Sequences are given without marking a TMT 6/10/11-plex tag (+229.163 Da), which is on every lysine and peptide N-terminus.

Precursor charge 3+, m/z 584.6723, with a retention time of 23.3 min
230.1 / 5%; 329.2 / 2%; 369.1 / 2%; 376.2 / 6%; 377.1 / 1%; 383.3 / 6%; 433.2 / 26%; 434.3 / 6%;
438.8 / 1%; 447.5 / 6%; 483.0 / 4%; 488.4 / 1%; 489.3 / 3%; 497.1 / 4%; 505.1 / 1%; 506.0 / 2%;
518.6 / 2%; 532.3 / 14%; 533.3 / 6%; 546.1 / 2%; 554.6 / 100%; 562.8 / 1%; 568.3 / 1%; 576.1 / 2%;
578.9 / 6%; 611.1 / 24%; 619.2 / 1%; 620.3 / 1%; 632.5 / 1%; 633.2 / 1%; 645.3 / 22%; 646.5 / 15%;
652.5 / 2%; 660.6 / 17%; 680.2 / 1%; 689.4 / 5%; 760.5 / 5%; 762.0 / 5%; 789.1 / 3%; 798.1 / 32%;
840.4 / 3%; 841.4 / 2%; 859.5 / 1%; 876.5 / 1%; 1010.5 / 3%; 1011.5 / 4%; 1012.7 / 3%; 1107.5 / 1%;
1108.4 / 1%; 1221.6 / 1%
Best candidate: SRYEQVDLVGK [confident, 99%]
Mods: only the fixed ones | Formula: C72[13C]8H132N18[15N]2O23 | Theoretical neutral mass: 1750.9983 Da | Precursor mass error: -1.9 ppm | Share of listed intensity explained: 66% | Backbone bonds with an ion: 7 of 10 | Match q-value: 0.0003 | Residues the ladder does not order: S1-E4
Matched peaks:
376.2	y1
377.1	y1 iso1
383.3	b4++
433.2	y2
434.3	y2 iso1
532.3	y3
533.3	y3 iso1
554.6	b7++
578.9	prec-H2O+++
611.1	b8++
645.3	y4
660.6	b9++
760.5	y5
859.5	y6
1107.5	b7
1108.4	b7 iso1

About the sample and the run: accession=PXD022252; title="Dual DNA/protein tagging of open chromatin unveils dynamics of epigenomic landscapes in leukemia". The sample was obtained from Homo sapiens. Sample conditions: material: nuclear lysate; extract: streptavidin enrichment of biotin-tagged chromatin proteins. Protein cleavage by trypsin. Recorded with CID fragmentation (instrument: LTQ Orbitrap). Fragment m/z values are accurate only to about 0.5.